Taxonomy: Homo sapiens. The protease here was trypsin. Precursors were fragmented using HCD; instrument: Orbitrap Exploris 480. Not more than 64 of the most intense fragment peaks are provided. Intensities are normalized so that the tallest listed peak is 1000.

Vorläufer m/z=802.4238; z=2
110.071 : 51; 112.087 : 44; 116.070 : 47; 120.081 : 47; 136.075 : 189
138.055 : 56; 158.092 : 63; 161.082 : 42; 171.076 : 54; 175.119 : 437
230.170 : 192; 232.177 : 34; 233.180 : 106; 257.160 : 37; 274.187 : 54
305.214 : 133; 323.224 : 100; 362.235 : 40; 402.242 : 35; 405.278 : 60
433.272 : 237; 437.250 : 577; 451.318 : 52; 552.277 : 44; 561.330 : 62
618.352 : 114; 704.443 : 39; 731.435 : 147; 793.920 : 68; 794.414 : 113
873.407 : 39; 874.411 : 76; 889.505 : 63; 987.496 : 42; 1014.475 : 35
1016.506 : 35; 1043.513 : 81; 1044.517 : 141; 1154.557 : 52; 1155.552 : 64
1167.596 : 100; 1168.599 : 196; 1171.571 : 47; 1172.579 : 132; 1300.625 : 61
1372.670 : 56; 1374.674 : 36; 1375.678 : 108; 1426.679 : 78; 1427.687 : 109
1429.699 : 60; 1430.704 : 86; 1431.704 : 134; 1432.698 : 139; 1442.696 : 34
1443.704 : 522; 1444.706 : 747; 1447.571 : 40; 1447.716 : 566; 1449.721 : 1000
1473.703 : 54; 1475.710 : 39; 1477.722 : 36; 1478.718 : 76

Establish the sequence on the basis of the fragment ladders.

Neutral precursor mass: 1602.833 Da, from m/z 802.4238 at charge 2+.

y series, read from the C-terminus, starting from water plus a proton (19.018):
y1 175.119: +156.101 = R
y2 274.187: +99.068 = V
y3 437.250: +163.063 = Y
y4 552.277: +115.027 = D
y? 873.407: +321.130 = an unassigned stretch
y? 1043.513: +170.106 = a gap consistent with A + V, or G + L/I
y? 1171.571: +128.058 = Q
What remains between the final y ion and the whole peptide (MH+)? 432.27 = Q with the terminal +304.21

b-ion series, N-terminus onward, starting at 1.007 (a proton):
b1 433.272: +432.265 = Q with the terminal +304.21
b2 561.330: +128.058 = Q
b3 618.352: +57.022 = G
b4 731.435: +113.083 = L/I
b6 889.505: +158.070 = a gap consistent with A + S, or G + T
b8 1167.596: +278.091 = a gap consistent with D + Y, or F + M, or M + M(+15.99)
From: last b ion; to: whole peptide (MH+ - H2O); difference: 418.23 = an unassigned stretch

Across the two ladders, b 889.505 to the complement of y 552.277: 163.07 = Y

That gives [TMTpro]-QQGL[gap 158.070]YDYVR; these steps do not settle the rest. Leu and Ile weigh the same, so both are written L.

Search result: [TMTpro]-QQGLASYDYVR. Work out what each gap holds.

Gap 158.070 -> AS (158.069)
The peptide's calculated mass is 1602.833 Da.

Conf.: 99%
Fragment annotation: 175.119 is y1, 274.187 is y2, 437.250 is y3, 552.277 is y4, 873.407 is y7, 1043.513 is y9, 1171.571 is y10, 433.272 is b1, 561.330 is b2, 618.352 is b3, 731.435 is b4, 889.505 is b6, 1167.596 is b8, 158.092 is y1-17, 257.160 is y2-17, 405.278 is a1, 112.087 is Imm-R-17, 136.075 is Imm-Y, 305.214 is intact tag